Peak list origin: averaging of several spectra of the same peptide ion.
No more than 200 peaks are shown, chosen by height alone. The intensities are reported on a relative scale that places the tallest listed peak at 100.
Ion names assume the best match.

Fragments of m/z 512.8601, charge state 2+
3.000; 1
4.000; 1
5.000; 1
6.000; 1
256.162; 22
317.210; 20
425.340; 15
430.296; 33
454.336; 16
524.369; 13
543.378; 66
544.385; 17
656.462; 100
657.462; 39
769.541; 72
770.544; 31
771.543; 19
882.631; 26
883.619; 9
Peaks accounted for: {"256.162": "b3", "317.210": "y3", "430.296": "y4", "543.378": "y5", "544.385": "y5 13C", "656.462": "y6", "657.462": "y6 13C", "769.541": "y7", "770.544": "y7 13C", "771.543": "y7 13C2", "882.631": "y8"}
Peptide: AALLLLLIGK - secure, 99%
Formula: C50H93N11O11
Share of listed intensity explained: 89%
Residues whose order the peaks leave open: I8-K10

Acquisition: Sample species: Zea mays. How were the ions fragmented? By CID.